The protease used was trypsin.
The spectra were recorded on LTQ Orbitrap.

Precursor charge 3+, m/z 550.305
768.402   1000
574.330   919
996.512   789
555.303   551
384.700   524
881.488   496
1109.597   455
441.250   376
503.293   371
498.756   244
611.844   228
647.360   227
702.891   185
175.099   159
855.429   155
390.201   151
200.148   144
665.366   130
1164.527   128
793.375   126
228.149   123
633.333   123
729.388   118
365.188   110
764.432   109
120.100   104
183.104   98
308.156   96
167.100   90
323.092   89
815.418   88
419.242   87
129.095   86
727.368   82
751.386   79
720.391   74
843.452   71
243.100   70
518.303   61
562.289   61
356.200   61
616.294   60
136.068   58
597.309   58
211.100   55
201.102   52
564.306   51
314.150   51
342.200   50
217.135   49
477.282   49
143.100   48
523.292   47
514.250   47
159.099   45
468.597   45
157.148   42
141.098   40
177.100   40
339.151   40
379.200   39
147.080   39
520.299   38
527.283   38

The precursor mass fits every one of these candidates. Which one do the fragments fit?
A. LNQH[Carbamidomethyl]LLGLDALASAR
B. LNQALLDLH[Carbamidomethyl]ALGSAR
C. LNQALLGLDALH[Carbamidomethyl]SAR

Choice B (LNQALLDLH[Carbamidomethyl]ALGSAR). In terms of matched b and y ions, the counts are 3 for A, 12 for B and 8 for C.

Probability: 90%
Labelled peaks: y3²⁺ 167.100, y4 390.201, y5 503.293, y6 574.330, y7 768.402, y7²⁺ 384.700, y8 881.488, y8²⁺ 441.250, y9 996.512, y9²⁺ 498.756, y10 1109.597, y10²⁺ 555.303, y11²⁺ 611.844, y12²⁺ 647.360, y13-NH3²⁺ 702.891, b5-NH3 523.292, b7-NH3 751.386, b14-NH3²⁺ 729.388, int(LLD) 342.200